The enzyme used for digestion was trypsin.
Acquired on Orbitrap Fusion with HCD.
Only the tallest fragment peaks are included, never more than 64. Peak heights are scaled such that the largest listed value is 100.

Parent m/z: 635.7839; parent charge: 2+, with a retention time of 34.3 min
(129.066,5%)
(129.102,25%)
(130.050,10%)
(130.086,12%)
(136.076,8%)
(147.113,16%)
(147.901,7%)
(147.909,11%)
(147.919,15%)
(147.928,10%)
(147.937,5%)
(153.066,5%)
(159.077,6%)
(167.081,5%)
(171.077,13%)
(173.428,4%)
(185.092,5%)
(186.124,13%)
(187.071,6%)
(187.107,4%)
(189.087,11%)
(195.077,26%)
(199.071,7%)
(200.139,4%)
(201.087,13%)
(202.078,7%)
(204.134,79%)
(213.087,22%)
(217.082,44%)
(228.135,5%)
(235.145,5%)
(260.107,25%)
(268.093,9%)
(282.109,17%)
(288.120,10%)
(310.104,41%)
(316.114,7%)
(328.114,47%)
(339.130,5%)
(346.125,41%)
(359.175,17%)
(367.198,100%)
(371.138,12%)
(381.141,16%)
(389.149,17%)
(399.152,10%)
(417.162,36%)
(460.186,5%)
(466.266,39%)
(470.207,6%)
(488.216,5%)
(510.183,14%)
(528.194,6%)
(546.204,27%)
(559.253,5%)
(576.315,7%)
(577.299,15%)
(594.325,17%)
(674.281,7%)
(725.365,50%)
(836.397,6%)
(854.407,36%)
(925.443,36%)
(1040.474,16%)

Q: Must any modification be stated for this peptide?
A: Modified: yes (acetylation on the N-terminus).

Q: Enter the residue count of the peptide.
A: It has 11 residues.

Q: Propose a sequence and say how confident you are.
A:
* (ac)-STDAEMQVYGK (confidence 99%)

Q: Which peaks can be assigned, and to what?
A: 129.102 -> y1-H2O, 130.050 -> b1, 130.086 -> y1-NH3, 136.076 -> imm(Y), 147.113 -> y1, 159.077 -> int. DA-CO, 186.124 -> y2-H2O, 187.071 -> int. DA, 187.107 -> y2-NH3, 189.087 -> int. TD-CO, 199.071 -> int. TD-H2O, 200.139 -> int. QV-CO, 201.087 -> int. AE, 204.134 -> y2, 213.087 -> b2-H2O, 217.082 -> int. TD, 228.135 -> int. QV, 260.107 -> int. MQ, 288.120 -> int. TDA, 316.114 -> int. DAE, 328.114 -> b3-H2O, 346.125 -> b3, 359.175 -> int. MQV, 367.198 -> y3, 371.138 -> int. EMQ-H2O, 389.149 -> int. EMQ, 399.152 -> b4-H2O, 417.162 -> b4, 460.186 -> int. AEMQ, 466.266 -> y4, 488.216 -> int. EMQV, 528.194 -> b5-H2O, 546.204 -> b5, 577.299 -> y5-NH3, 594.325 -> y5, 725.365 -> y6, 836.397 -> y7-H2O, 854.407 -> y7, 925.443 -> y8, 1040.474 -> y9

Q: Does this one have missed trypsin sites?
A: Missed cleavages: none.

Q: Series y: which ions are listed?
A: y1, y2, y3, y4, y5, y6, y7, y8 and y9.

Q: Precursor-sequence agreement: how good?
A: Using the theoretical m/z of 635.7846, one obtains an error of -1.2 ppm.